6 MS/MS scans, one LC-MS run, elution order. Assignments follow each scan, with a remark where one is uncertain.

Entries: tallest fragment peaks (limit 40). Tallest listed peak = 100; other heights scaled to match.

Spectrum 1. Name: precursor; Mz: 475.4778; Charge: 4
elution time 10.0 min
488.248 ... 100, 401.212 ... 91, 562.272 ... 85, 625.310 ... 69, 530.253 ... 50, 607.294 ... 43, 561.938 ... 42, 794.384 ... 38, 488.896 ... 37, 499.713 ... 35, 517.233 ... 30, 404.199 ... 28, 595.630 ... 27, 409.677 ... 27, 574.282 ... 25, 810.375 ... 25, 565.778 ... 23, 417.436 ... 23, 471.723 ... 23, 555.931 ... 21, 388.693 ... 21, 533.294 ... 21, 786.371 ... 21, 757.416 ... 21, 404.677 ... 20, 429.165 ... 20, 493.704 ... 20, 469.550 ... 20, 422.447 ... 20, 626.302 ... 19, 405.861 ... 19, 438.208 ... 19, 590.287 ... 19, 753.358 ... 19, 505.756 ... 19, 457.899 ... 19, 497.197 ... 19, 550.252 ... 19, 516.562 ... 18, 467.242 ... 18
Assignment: (cam)-NTPSQHSHSIQHSPER
Assignment confidence: very weak
Alternatives: NTPSQHSH(cam)SIQHSPER (very weak); NTPSQH(cam)SHSIQHSPER (very weak)
Positional isomers that this scan does not fully resolve.
Neutral mass: 1897.882 Da
Fragment assignments for the leading candidate: 401.21 is y3, 488.25 is y4, 517.23 is b9++, 607.29 is y5-H2O, 625.31 is y5, 753.36 is y6

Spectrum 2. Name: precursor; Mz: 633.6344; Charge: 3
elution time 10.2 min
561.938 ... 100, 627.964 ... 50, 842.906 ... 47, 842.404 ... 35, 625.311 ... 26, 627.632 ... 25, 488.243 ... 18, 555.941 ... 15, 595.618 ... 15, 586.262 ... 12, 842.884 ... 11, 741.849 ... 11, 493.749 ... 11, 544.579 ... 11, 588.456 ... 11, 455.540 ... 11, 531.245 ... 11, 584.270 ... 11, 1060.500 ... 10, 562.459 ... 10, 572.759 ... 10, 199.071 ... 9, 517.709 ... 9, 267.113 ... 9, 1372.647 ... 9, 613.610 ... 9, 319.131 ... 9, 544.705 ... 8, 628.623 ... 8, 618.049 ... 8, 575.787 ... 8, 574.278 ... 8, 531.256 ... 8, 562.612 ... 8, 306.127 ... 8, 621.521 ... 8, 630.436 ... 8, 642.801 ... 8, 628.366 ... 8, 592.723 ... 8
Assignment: NTPSQHSH(cam)SIQHSPER
Assignment confidence: very weak
Alternatives: NTPSQH(cam)SHSIQHSPER (very weak)
Positional isomers that this scan does not fully resolve.
Neutral mass: 1897.881 Da
Fragment assignments for the leading candidate: 199.07 is b2-NH3, 488.24 is y4, 561.94 is y14+++, 574.28 is y9++, 595.62 is y15+++, 625.31 is y5, 627.63 is parent-H2O+++, 627.96 is parent-NH3+++, 741.85 is y12-NH3++, 842.40 is y14++, 842.91 is y14++ iso1

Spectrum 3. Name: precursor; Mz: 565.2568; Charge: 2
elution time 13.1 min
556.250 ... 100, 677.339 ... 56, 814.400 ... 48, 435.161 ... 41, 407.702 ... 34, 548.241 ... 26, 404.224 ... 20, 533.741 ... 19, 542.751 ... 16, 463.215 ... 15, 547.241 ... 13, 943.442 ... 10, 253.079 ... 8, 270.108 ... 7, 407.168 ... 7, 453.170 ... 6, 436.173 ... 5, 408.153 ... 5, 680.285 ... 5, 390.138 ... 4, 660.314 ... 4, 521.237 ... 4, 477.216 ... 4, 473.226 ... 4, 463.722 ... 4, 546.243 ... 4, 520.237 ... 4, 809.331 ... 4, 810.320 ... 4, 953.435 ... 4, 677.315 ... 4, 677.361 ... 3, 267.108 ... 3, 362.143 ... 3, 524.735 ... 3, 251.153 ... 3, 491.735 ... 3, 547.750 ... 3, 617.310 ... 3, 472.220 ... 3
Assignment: (cam)-EEHLC(cam)TQR
Assignment confidence: moderate
Alternatives: E(cam)EHLC(cam)TQR (very weak)
Positional isomers that this scan does not fully resolve.
Neutral mass: 1128.499 Da
Fragment assignments for the leading candidate: 267.11 is int(EH), 404.22 is y3, 407.70 is y6++, 435.16 is b3-H2O, 453.17 is b3, 463.22 is y7-H2O++, 472.22 is y7++, 546.24 is y4-H2O, 548.24 is b4-H2O, 556.25 is parent-H2O++, 660.31 is y5-NH3, 677.34 is y5, 809.33 is b6-H2O, 814.40 is y6, 943.44 is y7

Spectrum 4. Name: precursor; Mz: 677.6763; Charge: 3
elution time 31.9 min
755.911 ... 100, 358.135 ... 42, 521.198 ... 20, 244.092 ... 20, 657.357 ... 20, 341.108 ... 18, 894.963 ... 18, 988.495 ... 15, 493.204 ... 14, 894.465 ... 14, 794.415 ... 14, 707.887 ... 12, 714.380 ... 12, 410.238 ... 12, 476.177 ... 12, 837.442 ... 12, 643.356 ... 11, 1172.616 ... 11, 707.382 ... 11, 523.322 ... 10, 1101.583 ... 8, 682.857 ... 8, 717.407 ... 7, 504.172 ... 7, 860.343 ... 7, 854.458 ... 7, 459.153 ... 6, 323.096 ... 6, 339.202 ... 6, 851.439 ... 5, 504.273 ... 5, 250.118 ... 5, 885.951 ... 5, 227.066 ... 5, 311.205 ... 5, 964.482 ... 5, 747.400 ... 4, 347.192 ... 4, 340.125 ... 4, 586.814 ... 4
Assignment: DQNYPGAIAIH(cam)HPNVAEK
Assignment confidence: weak
Alternatives: DQNYPGAIAIHH(cam)PNVAEK (very weak)
Positional isomers that this scan does not fully resolve.
Neutral mass: 2030.007 Da
Fragment assignments for the leading candidate: 227.07 is b2-NH3, 244.09 is b2, 339.20 is int(PGAI), 340.13 is b3-H2O, 341.11 is b3-NH3, 347.19 is y3, 358.14 is b3, 410.24 is int(PGAIA), 493.20 is a4, 504.17 is b4-NH3, 521.20 is b4, 523.32 is int(PGAIAI), 586.81 is y10++, 643.36 is y11++, 657.36 is y6, 707.38 is y13++, 707.89 is y13++ iso1, 747.40 is y14-NH3++, 755.91 is y14++, 794.42 is y7, 837.44 is y15++, 885.95 is y16-NH3++, 894.47 is y16++, 894.96 is y16++ iso1, 988.50 is y8, 1101.58 is y9, 1172.62 is y10

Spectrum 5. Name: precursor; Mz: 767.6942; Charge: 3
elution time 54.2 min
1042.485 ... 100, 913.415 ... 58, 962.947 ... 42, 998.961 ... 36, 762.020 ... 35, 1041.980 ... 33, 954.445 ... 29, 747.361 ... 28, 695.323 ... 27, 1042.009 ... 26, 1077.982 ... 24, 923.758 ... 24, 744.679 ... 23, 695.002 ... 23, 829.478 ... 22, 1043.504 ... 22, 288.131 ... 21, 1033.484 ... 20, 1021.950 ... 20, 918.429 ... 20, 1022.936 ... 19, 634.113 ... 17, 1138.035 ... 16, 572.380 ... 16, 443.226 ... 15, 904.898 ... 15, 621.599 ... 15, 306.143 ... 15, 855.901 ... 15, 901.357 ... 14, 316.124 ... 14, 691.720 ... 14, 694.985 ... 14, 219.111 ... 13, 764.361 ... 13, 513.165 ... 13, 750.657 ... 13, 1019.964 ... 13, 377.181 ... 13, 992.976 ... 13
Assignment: AFSAVDTDGNGTINAQELGAALK with a calcium ion in place of two protons (+37.947 Da) (unlocalised)
Assignment confidence: weak
Neutral mass: 2300.061 Da
Fragment assignments: 219.11 is b2, 288.13 is b3-H2O, 306.14 is b3, 377.18 is b4, 572.38 is y6, 762.02 is parent-NH3+++, 829.48 is y8, 855.90 is y17++, 904.90 is y18-NH3++, 913.42 is y18++, 954.45 is y19-NH3++, 962.95 is y19++, 1041.98 is y21++

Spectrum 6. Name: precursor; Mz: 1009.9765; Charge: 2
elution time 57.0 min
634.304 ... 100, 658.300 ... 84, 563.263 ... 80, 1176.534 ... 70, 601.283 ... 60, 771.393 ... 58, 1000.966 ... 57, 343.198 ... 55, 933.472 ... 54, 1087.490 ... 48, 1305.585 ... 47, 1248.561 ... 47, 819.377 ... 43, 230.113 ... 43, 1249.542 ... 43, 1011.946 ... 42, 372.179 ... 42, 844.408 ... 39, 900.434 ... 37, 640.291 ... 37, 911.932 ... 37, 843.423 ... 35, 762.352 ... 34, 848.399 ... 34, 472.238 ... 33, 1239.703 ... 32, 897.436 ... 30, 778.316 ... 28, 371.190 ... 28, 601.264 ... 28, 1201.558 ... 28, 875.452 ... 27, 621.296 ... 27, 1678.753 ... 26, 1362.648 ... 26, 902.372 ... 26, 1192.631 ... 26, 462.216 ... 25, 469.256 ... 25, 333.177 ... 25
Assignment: TQLEELEDE(cam)LQATEDAK
Assignment confidence: weak
Alternatives: TQLEELED(cam)ELQATEDAK (very weak)
Positional isomers that this scan does not fully resolve.
Neutral mass: 2017.938 Da
Fragment assignments for the leading candidate: 230.11 is b2, 333.18 is y3, 343.20 is b3, 371.19 is int(QLE), 372.18 is int(LEE), 462.22 is y4, 472.24 is b4, 563.26 is y5, 601.28 is b5, 634.30 is y6, 762.35 is y7, 843.42 is b7, 875.45 is y8, 1000.97 is parent-H2O++, 1176.53 is y10, 1305.59 is y11

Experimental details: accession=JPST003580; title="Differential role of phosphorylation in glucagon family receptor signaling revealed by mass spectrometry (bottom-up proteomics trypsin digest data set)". Biological source: Homo sapiens. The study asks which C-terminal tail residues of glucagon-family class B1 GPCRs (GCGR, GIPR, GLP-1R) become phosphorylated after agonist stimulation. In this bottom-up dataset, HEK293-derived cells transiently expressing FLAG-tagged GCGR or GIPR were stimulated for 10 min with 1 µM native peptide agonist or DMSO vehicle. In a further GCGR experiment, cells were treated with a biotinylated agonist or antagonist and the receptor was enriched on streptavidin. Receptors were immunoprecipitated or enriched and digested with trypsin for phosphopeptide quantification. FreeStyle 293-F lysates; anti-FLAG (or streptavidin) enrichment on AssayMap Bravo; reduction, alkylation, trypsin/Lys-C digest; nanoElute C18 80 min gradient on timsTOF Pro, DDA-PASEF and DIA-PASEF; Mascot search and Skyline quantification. The proteins were cleaved with trypsin.